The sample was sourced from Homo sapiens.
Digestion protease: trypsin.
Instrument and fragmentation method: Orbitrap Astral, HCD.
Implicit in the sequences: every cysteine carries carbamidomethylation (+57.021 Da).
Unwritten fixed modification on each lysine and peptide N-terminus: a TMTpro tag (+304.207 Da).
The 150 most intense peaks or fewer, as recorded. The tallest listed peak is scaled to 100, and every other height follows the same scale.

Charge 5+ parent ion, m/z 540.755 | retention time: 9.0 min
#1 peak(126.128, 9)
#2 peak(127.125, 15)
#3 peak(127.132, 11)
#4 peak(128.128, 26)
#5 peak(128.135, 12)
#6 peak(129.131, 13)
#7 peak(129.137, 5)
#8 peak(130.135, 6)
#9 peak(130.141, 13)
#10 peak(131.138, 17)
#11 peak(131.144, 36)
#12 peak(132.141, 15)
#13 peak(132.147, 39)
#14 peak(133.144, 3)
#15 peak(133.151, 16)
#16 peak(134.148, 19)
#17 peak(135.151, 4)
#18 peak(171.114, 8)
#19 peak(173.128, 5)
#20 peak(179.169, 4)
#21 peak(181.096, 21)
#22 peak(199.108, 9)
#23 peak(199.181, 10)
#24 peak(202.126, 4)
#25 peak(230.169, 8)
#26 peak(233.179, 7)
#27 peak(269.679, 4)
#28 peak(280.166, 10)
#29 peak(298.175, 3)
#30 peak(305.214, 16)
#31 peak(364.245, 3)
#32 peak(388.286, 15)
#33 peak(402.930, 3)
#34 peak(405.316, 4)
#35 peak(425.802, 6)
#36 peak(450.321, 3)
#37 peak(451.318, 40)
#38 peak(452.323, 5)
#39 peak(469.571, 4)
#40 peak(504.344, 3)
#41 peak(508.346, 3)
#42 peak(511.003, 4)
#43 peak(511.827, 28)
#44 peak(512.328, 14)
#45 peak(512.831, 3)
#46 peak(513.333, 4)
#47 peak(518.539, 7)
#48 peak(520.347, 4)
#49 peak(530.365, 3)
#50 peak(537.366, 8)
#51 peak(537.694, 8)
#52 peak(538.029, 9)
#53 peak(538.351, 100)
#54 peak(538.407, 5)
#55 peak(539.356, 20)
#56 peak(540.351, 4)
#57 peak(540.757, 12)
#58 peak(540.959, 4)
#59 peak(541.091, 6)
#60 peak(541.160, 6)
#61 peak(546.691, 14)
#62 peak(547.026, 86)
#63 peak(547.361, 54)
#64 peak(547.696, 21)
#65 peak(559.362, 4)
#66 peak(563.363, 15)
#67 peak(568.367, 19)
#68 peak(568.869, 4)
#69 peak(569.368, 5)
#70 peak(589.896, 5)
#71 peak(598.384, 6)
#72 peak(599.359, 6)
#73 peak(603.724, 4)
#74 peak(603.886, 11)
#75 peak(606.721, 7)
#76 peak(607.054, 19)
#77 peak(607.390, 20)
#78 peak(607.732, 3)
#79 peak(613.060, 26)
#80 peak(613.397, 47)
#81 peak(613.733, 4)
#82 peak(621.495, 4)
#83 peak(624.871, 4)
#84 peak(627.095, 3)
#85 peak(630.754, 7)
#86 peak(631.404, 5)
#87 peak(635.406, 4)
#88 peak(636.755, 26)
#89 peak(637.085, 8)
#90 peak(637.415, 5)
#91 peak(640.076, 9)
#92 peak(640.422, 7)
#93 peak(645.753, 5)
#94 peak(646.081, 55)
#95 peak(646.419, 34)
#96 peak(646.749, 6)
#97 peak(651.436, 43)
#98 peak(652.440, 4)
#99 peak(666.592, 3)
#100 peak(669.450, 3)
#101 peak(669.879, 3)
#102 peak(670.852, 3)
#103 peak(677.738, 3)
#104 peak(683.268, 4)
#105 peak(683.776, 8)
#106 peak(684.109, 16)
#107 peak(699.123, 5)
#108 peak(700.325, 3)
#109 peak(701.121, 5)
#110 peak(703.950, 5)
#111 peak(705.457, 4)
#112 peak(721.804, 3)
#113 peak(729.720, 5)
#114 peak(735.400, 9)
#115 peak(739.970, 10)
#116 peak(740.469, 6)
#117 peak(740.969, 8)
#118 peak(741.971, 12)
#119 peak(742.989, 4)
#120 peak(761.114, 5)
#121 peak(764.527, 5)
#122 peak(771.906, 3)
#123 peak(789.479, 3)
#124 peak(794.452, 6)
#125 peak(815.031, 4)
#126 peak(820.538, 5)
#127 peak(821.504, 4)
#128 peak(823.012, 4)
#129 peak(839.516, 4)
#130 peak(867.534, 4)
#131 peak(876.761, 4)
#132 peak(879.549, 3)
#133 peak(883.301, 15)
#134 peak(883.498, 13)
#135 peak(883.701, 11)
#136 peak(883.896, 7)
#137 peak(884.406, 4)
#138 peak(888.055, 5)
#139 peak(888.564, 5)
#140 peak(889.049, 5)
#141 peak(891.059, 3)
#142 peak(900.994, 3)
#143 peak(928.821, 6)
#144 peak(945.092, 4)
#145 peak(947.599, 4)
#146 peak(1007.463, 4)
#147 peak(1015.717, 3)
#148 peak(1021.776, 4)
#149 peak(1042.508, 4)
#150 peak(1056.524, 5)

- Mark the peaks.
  {"538.351": "y(2)", "547.026": "b(7)+++", "646.081": "b(10)+++", "547.361": "b(7)+++ isotope", "613.397": "internal KPT-H2O", "651.436": "y(3)", "451.318": "y(1)", "132.147": "reporter", "131.144": "reporter", "646.419": "b(10)+++ isotope", "511.827": "b(4)++", "128.128": "reporter", "613.060": "b(9)+++", "547.696": "b(7)+++ 2nd isotope", "181.096": "internal PT-H2O", "539.356": "y(2) isotope", "568.367": "b(5)++", "134.148": "reporter", "131.138": "reporter", "133.151": "reporter", "305.214": "tag ion", "684.109": "b(11)+++ isotope", "127.125": "reporter", "132.141": "reporter", "512.328": "b(4)++ isotope", "129.131": "reporter", "130.141": "reporter", "540.757": "p^5", "128.135": "reporter", "603.886": "b(6)++", "127.132": "reporter", "280.166": "internal PTV-H2O", "199.108": "internal PT", "126.128": "reporter", "171.114": "internal LG", "683.776": "b(11)+++", "541.160": "p^5 2nd isotope", "598.384": "y(11)+++", "130.135": "reporter", "646.749": "b(10)+++ 2nd isotope", "425.802": "b(2)++", "888.055": "y(11)-H2O++", "631.404": "internal KPT", "569.368": "b(5)++ 2nd isotope", "764.527": "y(4)", "452.323": "y(1) isotope", "888.564": "y(11)-H2O++ isotope", "129.137": "reporter", "269.679": "y(2)++", "540.959": "p^5 isotope", "520.347": "y(2)-H2O", "568.869": "b(5)++ isotope", "513.333": "b(4)++ 3rd isotope", "947.599": "y(6)-NH3", "559.362": "b(5)-H2O++", "652.440": "y(3) isotope", "135.151": "reporter", "512.831": "b(4)++ 2nd isotope", "133.144": "reporter", "504.344": "internal AK", "298.175": "internal PTV"}

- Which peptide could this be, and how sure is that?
  KLGN[Deamidated]LAKPTVIISK (prob. 95%)

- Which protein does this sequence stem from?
  Myelin P2 protein (PMP2, P02689), residues 32 to 45.

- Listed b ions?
  b2, b4, b5, b6, b7, b9, b10 and b11.

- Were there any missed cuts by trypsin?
  After K1; 1 in total.

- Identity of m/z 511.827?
  The identity of the m/z 511.827 peak is b(4)++: the first 4 residues (KLGN), charge 2+.